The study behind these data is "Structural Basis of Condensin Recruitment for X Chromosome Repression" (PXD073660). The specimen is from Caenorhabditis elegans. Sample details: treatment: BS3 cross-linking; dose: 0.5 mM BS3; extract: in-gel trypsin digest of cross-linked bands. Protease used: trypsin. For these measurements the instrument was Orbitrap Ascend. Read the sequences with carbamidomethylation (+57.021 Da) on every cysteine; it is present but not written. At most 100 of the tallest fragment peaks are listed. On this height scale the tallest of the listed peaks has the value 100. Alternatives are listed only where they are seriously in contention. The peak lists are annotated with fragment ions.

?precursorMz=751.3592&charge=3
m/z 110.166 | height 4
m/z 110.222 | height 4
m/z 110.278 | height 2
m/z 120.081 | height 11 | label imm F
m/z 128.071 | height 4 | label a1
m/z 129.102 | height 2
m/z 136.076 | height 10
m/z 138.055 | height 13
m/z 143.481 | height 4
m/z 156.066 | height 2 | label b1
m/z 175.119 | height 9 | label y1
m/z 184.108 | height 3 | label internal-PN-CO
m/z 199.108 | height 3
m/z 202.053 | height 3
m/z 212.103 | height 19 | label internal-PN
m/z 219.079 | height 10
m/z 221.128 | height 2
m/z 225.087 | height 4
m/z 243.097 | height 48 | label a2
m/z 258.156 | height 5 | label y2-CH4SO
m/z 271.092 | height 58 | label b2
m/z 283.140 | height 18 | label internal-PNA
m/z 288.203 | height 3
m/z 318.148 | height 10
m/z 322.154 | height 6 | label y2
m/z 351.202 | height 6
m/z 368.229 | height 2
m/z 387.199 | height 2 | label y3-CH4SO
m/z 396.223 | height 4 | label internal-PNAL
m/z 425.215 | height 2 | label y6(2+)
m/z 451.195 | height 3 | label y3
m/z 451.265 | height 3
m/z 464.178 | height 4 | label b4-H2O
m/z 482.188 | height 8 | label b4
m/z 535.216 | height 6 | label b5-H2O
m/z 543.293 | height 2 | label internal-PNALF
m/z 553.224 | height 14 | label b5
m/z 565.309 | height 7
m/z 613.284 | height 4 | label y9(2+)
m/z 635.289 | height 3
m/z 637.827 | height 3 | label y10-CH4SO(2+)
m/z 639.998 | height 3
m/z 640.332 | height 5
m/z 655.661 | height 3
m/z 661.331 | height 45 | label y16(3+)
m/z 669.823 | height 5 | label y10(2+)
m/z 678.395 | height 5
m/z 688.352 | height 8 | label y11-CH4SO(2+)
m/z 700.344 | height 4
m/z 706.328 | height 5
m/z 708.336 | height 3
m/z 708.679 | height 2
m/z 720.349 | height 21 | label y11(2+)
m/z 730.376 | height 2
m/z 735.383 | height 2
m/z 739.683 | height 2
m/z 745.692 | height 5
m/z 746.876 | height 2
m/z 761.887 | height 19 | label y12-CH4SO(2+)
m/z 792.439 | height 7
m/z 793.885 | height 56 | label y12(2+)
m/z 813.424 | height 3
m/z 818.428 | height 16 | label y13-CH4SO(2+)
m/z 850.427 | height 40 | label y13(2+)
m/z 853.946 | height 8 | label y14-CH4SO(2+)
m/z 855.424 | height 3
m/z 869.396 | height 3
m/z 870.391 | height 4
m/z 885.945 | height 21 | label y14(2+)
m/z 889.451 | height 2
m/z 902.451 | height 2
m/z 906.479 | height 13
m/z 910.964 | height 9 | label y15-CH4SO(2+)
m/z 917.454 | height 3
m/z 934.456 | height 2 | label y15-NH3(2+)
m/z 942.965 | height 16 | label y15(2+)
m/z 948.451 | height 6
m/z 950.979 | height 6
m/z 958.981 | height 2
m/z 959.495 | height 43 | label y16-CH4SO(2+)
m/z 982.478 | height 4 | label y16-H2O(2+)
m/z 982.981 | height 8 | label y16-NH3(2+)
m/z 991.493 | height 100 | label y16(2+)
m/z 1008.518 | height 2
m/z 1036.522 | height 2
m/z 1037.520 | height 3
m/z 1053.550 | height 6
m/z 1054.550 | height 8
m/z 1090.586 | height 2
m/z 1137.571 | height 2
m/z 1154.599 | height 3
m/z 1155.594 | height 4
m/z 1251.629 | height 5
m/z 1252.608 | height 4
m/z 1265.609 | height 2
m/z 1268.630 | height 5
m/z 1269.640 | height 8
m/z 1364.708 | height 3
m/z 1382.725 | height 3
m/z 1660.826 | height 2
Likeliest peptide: (+26)-EDPNALFTLFNDRIEEM(ox)R (0.85)
Modifications: an acetaldehyde adduct on the N-terminus and oxidation on M17; Calculated monoisotopic mass: 2251.0579 Da; Mass error: -1.0 ppm; Backbone bonds with an ion: 13 of 17; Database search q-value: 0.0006; Residues the ladder does not order: F10-D12, R13-E15